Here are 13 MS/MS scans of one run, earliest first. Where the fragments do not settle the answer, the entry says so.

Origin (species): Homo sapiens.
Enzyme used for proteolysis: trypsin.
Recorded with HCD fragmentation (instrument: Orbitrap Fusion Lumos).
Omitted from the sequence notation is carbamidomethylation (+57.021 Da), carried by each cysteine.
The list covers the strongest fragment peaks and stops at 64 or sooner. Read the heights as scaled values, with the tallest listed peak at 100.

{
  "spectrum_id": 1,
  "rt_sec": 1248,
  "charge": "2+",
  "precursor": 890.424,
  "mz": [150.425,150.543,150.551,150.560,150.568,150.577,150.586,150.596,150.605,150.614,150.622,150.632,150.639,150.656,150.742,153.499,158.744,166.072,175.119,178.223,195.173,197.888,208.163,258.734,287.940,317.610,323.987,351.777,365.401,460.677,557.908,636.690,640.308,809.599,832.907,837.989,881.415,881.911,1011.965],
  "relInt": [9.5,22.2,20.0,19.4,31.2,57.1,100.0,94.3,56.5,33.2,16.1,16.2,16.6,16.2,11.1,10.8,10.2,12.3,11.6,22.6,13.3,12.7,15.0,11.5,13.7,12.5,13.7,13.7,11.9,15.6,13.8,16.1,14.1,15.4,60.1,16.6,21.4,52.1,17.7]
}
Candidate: unknown

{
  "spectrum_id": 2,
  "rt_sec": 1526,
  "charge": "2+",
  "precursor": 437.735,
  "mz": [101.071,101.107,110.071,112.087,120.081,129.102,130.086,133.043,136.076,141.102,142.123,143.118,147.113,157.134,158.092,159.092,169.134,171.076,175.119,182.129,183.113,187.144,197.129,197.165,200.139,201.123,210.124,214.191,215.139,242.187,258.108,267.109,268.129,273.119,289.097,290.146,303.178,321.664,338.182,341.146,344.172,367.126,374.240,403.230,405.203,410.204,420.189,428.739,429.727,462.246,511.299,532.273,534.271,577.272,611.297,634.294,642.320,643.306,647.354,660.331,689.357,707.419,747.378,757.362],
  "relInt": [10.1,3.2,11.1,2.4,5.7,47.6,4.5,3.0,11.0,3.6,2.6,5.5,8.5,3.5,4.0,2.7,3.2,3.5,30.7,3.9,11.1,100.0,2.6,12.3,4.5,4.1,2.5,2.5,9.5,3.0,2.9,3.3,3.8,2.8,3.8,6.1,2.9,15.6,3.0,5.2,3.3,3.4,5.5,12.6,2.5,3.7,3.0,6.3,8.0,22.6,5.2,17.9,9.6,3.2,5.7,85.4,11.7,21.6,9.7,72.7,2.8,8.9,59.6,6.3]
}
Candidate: TIQELDR
Assignment confidence: secure
Marked peaks:
m/z 175.119: y1+
m/z 290.146: y2+
m/z 403.230: y3+
m/z 532.273: y4+
m/z 660.331: y5+
m/z 215.139: b2+
m/z 158.092: y1-NH3+
m/z 273.119: y2-NH3+
m/z 642.320: y5-H2O+
m/z 643.306: y5-NH3+
m/z 321.664: y5-H2O++
m/z 197.129: b2-H2O+
m/z 187.144: a2+
m/z 258.108: internal QE
m/z 101.071: Q immonium
m/z 112.087: R-NH3 immonium

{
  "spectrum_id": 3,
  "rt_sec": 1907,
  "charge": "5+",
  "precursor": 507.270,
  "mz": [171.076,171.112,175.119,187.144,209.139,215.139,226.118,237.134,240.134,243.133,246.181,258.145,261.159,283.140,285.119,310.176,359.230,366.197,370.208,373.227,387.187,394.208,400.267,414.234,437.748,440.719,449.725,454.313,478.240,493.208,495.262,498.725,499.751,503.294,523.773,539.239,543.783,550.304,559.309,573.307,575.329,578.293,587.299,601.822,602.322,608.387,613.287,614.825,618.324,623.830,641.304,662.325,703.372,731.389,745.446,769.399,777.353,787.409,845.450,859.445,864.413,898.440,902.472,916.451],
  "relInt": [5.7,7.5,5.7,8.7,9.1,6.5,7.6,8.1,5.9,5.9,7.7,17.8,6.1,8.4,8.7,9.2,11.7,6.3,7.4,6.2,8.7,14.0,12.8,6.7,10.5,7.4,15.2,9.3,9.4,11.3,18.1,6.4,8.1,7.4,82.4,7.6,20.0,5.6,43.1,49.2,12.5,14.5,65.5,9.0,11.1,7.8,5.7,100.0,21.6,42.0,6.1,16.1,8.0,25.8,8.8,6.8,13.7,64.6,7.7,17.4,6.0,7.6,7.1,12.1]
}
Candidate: VVRVPGHEDGVTISGLEPDHKYK
Assignment confidence: secure
Marked peaks:
m/z 310.176: y2+
m/z 575.329: y4+
m/z 787.409: y6+
m/z 394.208: y6++
m/z 916.451: y7+
m/z 543.783: y9++
m/z 587.299: y10++
m/z 454.313: b4+
m/z 608.387: b6+
m/z 745.446: b7+
m/z 373.227: b7++
m/z 437.748: b8++
m/z 495.262: b9++
m/z 523.773: b10++
m/z 573.307: b11++
m/z 623.830: b12++
m/z 769.399: y6-H2O+
m/z 898.440: y7-H2O+
m/z 449.725: y7-H2O++
m/z 578.293: y10-H2O++
m/z 614.825: b12-H2O++
m/z 171.112: internal GL
m/z 187.144: internal TI-CO
m/z 215.139: internal TI
m/z 240.134: internal GVT-H2O
m/z 243.133: internal LE
m/z 258.145: internal GVT
m/z 387.187: internal SGLE
m/z 478.240: internal PDHK
m/z 641.304: internal PDHKY

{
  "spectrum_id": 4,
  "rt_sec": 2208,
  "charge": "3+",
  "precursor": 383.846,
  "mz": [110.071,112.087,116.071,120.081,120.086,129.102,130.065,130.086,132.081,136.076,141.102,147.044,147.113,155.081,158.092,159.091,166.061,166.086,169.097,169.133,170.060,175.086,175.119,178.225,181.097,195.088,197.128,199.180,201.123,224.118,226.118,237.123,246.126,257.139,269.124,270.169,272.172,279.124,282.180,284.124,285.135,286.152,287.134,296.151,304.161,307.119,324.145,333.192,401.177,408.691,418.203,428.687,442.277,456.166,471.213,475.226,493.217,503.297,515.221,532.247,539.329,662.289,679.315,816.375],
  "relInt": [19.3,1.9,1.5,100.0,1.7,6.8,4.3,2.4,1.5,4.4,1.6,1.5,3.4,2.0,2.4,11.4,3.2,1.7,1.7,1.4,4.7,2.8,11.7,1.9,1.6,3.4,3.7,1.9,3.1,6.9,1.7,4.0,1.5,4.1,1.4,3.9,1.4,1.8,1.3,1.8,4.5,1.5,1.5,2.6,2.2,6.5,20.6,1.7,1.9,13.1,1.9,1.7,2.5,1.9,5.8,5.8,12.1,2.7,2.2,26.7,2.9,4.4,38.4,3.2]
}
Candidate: FWHFGGNER
Assignment confidence: secure
Marked peaks:
m/z 175.119: y1+
m/z 304.161: y2+
m/z 418.203: y3+
m/z 475.226: y4+
m/z 532.247: y5+
m/z 679.315: y6+
m/z 816.375: y7+
m/z 408.691: y7++
m/z 471.213: b3+
m/z 158.092: y1-NH3+
m/z 286.152: y2-H2O+
m/z 287.134: y2-NH3+
m/z 401.177: y3-NH3+
m/z 515.221: y5-NH3+
m/z 662.289: y6-NH3+
m/z 493.217: y8-NH3++
m/z 257.139: internal HF-CO
m/z 285.135: internal HF
m/z 296.151: internal WH-CO
m/z 324.145: internal WH
m/z 110.071: H immonium
m/z 112.087: R-NH3 immonium
m/z 120.081: F immonium
m/z 159.091: W immonium

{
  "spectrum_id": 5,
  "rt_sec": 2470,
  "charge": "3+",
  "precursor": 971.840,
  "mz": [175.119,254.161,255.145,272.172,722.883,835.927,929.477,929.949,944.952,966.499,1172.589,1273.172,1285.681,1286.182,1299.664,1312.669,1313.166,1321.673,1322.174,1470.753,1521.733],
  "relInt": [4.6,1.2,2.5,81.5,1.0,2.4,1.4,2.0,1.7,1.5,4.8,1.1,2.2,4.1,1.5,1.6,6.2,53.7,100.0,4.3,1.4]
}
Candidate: SSGIVSLGVGDRNIDRTELQTITNDPR
Assignment confidence: uncertain
Marked peaks:
m/z 175.119: y1+
m/z 272.172: y2+
m/z 1470.753: b15+
m/z 1321.673: b25++
m/z 254.161: y2-H2O+
m/z 255.145: y2-NH3+
m/z 1312.669: b25-H2O++
m/z 1313.166: b25-NH3++
m/z 1322.174: b25++ isotope

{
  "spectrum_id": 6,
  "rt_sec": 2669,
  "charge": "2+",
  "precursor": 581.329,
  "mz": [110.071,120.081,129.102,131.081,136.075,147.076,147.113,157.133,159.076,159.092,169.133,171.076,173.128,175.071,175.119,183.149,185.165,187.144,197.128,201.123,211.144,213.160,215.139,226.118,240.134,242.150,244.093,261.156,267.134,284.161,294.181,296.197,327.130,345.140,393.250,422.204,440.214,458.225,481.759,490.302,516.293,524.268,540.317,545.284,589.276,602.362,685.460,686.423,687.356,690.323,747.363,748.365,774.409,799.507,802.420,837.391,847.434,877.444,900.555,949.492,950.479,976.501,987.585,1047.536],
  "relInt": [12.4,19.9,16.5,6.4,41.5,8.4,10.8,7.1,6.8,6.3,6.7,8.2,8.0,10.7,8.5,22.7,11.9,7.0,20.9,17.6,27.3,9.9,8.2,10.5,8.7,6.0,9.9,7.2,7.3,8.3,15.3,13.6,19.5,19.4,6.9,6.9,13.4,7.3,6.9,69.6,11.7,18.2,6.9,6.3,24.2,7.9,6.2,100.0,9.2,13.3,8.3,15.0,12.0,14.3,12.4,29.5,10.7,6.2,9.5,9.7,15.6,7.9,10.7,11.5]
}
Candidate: SSSTLPVPVFK
Assignment confidence: secure
Marked peaks:
m/z 147.113: y1+
m/z 294.181: y2+
m/z 393.250: y3+
m/z 490.302: y4+
m/z 686.423: y6+
m/z 799.507: y7+
m/z 900.555: y8+
m/z 987.585: y9+
m/z 175.071: b2+
m/z 129.102: y1-H2O+
m/z 244.093: b3-H2O+
m/z 345.140: b4-H2O+
m/z 458.225: b5-H2O+
m/z 147.076: a2+
m/z 296.197: internal VPV
m/z 540.317: internal PVPVF
m/z 120.081: F immonium

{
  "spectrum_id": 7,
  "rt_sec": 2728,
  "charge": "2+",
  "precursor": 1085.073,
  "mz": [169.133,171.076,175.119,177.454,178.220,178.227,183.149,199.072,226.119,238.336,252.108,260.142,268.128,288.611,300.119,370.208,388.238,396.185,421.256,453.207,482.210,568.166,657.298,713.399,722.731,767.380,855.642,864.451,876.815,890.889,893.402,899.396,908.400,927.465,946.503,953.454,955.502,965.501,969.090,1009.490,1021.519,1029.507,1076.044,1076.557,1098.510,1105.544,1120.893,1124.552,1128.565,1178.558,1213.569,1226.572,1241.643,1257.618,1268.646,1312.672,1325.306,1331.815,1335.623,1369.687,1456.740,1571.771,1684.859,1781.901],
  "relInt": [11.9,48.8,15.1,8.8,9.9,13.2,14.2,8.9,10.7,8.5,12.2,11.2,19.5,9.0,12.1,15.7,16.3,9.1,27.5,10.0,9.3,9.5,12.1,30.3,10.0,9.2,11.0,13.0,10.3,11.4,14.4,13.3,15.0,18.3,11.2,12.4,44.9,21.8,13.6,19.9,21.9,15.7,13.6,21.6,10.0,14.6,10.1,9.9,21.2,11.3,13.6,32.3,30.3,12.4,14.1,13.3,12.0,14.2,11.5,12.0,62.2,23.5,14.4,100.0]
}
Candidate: KMKPLDGSALYTGSALDFVR
Assignment confidence: secure
Marked peaks:
m/z 175.119: y1+
m/z 421.256: y3+
m/z 864.451: y8+
m/z 965.501: y9+
m/z 1128.565: y10+
m/z 1241.643: y11+
m/z 1312.672: y12+
m/z 1456.740: y14+
m/z 1571.771: y15+
m/z 1684.859: y16+
m/z 1781.901: y17+
m/z 955.502: y18++
m/z 260.142: b2+
m/z 388.238: b3+
m/z 713.399: b6+
m/z 946.503: y18-H2O++
m/z 1076.557: precursor-NH3++

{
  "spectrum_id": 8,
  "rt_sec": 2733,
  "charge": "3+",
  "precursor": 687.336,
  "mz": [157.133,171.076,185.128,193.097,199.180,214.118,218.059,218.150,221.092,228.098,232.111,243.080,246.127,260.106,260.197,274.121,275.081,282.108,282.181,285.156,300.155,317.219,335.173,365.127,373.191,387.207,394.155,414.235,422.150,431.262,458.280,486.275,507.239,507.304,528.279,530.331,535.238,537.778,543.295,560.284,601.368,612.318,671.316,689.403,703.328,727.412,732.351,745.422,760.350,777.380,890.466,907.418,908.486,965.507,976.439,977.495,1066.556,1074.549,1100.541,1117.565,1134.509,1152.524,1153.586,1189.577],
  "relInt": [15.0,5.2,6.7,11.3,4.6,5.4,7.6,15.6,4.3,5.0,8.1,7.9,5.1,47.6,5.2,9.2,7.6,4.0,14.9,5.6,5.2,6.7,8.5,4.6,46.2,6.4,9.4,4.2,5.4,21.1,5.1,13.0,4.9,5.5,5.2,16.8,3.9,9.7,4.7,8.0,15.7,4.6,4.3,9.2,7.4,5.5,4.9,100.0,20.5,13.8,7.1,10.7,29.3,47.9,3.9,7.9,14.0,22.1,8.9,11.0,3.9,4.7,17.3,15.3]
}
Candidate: VCLIGCGFSTGYGSAVNVAK
Assignment confidence: secure
Marked peaks:
m/z 218.150: y2+
m/z 317.219: y3+
m/z 431.262: y4+
m/z 530.331: y5+
m/z 601.368: y6+
m/z 745.422: y8+
m/z 908.486: y9+
m/z 965.507: y10+
m/z 1066.556: y11+
m/z 1153.586: y12+
m/z 260.106: b2+
m/z 373.191: b3+
m/z 486.275: b4+
m/z 543.295: b5+
m/z 703.328: b6+
m/z 760.350: b7+
m/z 907.418: b8+
m/z 1152.524: b11+
m/z 414.235: y4-NH3+
m/z 727.412: y8-H2O+
m/z 976.439: b9-H2O+
m/z 1134.509: b11-H2O+
m/z 232.111: a2+
m/z 458.280: a4+
m/z 732.351: a7+
m/z 193.097: internal GY-CO
m/z 214.118: internal VN
m/z 218.059: internal GC
m/z 221.092: internal GY
m/z 246.127: internal CL-CO
m/z 274.121: internal CL
m/z 275.081: internal GCG
m/z 285.156: internal AVN
m/z 365.127: internal CGF
m/z 387.207: internal CLI
m/z 422.150: internal GCGF

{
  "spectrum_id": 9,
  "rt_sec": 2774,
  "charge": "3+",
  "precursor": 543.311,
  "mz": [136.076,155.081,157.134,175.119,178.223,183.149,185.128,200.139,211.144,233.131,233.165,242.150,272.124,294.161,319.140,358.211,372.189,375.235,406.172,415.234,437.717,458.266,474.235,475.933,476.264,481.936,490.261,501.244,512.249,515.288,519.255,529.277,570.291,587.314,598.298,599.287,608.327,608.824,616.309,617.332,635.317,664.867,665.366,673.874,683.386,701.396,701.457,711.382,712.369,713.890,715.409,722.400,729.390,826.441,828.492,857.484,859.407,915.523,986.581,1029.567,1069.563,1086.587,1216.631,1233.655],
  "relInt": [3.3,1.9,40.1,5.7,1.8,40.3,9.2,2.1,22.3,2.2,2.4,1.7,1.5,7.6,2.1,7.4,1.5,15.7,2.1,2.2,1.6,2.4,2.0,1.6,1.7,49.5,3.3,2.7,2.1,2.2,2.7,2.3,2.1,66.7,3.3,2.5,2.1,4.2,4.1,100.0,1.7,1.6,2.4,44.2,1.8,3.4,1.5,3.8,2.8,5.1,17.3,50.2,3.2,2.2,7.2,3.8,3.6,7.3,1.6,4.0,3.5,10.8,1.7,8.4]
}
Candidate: AIPLFGNSLKPDSLR
Assignment confidence: secure
Marked peaks:
m/z 175.119: y1+
m/z 375.235: y3+
m/z 490.261: y4+
m/z 587.314: y5+
m/z 294.161: y5++
m/z 715.409: y6+
m/z 358.211: y6++
m/z 828.492: y7+
m/z 915.523: y8+
m/z 458.266: y8++
m/z 1029.567: y9+
m/z 515.288: y9++
m/z 1086.587: y10+
m/z 1233.655: y11+
m/z 617.332: y11++
m/z 673.874: y12++
m/z 722.400: y13++
m/z 481.936: y13+++
m/z 185.128: b2+
m/z 570.291: y5-NH3+
m/z 1069.563: y10-NH3+
m/z 1216.631: y11-NH3+
m/z 608.327: y11-H2O++
m/z 608.824: y11-NH3++
m/z 664.867: y12-H2O++
m/z 665.366: y12-NH3++
m/z 713.890: y13-NH3++
m/z 157.134: a2+
m/z 183.149: internal IP-CO
m/z 211.144: internal IP
m/z 319.140: internal FGN
m/z 372.189: internal GNSL
m/z 406.172: internal FGNS
m/z 415.234: internal PLFG
m/z 529.277: internal PLFGN
m/z 616.309: internal PLFGNS

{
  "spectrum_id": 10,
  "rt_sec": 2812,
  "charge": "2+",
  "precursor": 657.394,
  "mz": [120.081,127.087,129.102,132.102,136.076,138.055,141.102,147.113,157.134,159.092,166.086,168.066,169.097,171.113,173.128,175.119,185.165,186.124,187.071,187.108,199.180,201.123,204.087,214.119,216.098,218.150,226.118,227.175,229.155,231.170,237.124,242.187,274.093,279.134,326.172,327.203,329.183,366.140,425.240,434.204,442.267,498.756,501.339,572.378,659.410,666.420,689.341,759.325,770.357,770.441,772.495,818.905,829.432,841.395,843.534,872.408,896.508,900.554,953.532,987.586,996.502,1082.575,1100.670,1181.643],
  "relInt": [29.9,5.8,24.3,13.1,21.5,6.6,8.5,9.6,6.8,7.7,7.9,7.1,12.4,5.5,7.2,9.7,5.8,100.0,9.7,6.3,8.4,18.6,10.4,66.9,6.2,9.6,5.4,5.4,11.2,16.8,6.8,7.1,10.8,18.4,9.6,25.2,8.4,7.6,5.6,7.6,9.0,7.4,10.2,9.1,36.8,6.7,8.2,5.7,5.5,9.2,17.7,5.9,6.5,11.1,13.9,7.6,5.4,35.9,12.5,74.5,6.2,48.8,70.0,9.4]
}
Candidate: NVLSGAISAGLIAK
Assignment confidence: secure
Marked peaks:
m/z 147.113: y1+
m/z 218.150: y2+
m/z 501.339: y5+
m/z 572.378: y6+
m/z 659.410: y7+
m/z 772.495: y8+
m/z 843.534: y9+
m/z 900.554: y10+
m/z 987.586: y11+
m/z 1100.670: y12+
m/z 214.119: b2+
m/z 327.203: b3+
m/z 129.102: y1-H2O+
m/z 201.123: y2-NH3+
m/z 442.267: y10-NH3++
m/z 186.124: a2+
m/z 171.113: internal GL
m/z 199.180: internal LI-CO
m/z 216.098: internal SGA
m/z 227.175: internal LI
m/z 329.183: internal LSGA

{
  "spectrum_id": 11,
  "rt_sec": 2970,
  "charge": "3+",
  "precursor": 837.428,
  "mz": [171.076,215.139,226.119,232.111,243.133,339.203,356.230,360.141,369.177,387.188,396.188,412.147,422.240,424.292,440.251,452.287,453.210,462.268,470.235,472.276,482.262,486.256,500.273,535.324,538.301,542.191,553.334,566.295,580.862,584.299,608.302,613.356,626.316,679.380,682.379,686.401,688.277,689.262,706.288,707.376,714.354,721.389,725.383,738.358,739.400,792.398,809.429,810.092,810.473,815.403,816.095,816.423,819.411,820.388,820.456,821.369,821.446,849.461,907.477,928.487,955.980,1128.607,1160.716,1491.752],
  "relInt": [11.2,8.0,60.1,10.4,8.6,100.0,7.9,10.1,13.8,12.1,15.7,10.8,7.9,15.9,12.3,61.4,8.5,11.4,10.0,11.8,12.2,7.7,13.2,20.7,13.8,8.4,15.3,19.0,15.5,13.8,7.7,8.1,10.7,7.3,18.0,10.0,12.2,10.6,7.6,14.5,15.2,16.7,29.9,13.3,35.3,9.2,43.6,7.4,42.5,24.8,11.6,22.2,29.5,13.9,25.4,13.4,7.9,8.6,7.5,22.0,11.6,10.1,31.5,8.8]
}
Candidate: KMLEEIM[Oxidation]KYEASILTHDSSIR
Assignment confidence: uncertain
Also possible: KM[Oxidation]LEEIMKYEASILTHDSSIR [outside chance]
Marked peaks (first sequence):
m/z 462.268: y4+
m/z 714.354: y6+
m/z 815.403: y7+
m/z 928.487: y8+
m/z 1128.607: y10+
m/z 1491.752: y13+
m/z 816.095: precursor-CH4SO+++
m/z 816.423: precursor-CH4SO+++ isotope

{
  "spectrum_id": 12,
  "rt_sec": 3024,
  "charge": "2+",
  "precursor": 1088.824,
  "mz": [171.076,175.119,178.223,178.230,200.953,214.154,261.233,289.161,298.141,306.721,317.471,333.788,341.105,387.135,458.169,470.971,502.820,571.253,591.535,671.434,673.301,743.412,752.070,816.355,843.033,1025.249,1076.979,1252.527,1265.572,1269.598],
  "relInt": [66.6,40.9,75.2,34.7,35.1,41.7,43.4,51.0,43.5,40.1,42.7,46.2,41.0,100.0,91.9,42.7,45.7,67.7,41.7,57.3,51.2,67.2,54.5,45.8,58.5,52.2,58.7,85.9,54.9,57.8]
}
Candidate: no confident match

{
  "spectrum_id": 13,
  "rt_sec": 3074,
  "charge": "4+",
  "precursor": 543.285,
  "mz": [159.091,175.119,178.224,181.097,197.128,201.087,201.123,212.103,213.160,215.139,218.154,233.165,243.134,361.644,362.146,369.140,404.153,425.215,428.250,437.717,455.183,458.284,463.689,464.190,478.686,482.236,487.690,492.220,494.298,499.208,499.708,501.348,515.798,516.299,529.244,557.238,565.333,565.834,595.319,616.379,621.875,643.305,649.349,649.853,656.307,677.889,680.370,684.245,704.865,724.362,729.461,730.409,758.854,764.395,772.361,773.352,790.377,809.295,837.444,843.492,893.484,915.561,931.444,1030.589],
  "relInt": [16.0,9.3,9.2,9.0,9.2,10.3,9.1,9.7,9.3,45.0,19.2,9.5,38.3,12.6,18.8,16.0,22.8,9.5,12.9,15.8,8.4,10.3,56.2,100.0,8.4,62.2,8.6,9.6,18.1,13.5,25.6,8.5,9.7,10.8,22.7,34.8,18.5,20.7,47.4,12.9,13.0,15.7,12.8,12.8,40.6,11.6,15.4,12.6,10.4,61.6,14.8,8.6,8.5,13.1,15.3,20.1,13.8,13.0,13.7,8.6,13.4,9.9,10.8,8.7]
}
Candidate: KIDASQTEFEKNVWSFLK
Assignment confidence: probable
Marked peaks:
m/z 494.298: y4+
m/z 680.370: y5+
m/z 893.484: y7+
m/z 649.349: y10++
m/z 764.395: y12++
m/z 428.250: b4+
m/z 704.865: y11-H2O++
m/z 159.091: W immonium
m/z 649.853: y10++ isotope